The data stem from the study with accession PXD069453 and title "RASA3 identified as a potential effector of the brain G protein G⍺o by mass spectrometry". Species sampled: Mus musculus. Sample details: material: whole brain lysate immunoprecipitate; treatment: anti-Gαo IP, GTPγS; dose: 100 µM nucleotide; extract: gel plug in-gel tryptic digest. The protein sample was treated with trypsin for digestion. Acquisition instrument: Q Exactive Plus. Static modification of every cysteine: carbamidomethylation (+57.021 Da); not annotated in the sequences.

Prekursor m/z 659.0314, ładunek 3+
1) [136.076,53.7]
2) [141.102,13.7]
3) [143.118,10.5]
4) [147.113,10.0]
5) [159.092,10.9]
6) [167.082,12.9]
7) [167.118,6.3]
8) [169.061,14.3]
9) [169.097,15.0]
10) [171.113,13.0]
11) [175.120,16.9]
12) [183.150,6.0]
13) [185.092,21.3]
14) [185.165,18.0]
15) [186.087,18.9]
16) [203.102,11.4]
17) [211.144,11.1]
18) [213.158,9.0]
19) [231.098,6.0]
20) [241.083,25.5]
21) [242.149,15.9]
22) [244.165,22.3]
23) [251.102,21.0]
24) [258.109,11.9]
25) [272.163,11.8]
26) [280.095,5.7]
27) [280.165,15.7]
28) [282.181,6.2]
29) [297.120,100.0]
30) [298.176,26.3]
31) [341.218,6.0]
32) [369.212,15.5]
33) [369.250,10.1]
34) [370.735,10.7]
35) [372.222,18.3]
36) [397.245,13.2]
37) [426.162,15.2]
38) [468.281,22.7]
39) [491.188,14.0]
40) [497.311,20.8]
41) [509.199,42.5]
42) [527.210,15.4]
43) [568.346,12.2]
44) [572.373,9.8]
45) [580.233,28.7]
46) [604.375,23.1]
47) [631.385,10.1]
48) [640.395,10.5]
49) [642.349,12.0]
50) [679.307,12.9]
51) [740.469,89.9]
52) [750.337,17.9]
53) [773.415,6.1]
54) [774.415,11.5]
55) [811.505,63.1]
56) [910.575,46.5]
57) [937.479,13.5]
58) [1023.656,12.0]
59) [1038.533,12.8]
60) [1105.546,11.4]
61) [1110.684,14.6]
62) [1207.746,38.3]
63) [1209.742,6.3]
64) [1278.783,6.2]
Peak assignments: int AP-CO at 141.102 | int AV-CO at 143.118 | y1 at 147.113 | int PS-H2O at 167.082 | b2 at 169.061 | int AP at 169.097 | int AV at 171.113 | int PS at 185.092 | int LV-CO at 185.165 | int GQ at 186.087 | int ET-CO at 203.102 | int LV at 213.158 | int ET at 231.098 | int AVA at 242.149 | y2 at 244.165 | int QE at 258.109 | int TAV at 272.163 | b3-NH3 at 280.095 | int PSL-H2O at 280.165 | int PAL at 282.181 | b3 at 297.120 | int PSL at 298.176 | int APSL at 369.212 | y7(2+) at 370.735 | int PSLV at 397.245 | b4 at 426.162 | int PSLVA at 468.281 | int PALSK at 497.311 | b5-H2O at 509.199 | b5 at 527.210 | y5 at 572.373 | b6-H2O at 580.233 | y12(2+) at 604.375 | y13-NH3(2+) at 631.385 | b7-H2O at 679.307 | y7 at 740.469 | b8-H2O at 750.337 | y8 at 811.505 | y9 at 910.575 | y10 at 1023.656 | y11 at 1110.684 | y12 at 1207.746 | y13 at 1278.783
Proposed peptides:
1) [-17.0265]-QGQETAVAPSLVAPALSKPK (secure)
Molecular formula: C88H147N23O28
Calculated monoisotopic mass: 1974.0786 Da
Error: -3.1 ppm
Bonds covered: 14 of 19
Species: Mus musculus
Observed mass: 1974.072 Da
Order not shown by the fragments: Q1-G2, A6-V7, P14-A15, L16-K18